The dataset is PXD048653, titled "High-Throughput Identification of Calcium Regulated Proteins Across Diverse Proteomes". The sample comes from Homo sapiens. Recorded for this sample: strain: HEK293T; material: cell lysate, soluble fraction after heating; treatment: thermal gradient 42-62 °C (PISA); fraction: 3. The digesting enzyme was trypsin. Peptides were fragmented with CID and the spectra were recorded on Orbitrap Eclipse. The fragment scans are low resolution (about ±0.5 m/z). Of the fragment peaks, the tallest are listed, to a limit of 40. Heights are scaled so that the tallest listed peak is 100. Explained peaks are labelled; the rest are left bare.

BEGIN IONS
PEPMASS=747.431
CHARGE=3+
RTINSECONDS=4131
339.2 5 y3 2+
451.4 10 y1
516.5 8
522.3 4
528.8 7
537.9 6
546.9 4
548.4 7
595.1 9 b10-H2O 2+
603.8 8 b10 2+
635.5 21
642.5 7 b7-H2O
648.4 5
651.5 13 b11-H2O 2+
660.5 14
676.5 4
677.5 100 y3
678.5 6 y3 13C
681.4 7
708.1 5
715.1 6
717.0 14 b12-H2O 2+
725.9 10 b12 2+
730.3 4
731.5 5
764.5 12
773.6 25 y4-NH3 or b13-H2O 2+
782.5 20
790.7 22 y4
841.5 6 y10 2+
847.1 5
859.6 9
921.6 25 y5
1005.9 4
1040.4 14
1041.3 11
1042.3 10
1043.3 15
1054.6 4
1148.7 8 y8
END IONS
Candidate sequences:
1. SAAETVTK(tmtpro)GGIMLPEK(tmtpro) [99%]
Modified residues: a TMTpro tag on K8 and a TMTpro tag on K16 | Calculated mass: 2239.2743 Da | Explained intensity: 56% | Cleavages seen: 7 of 15 | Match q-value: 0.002 | Organism: Homo sapiens | Measured neutral mass: 2239.271 Da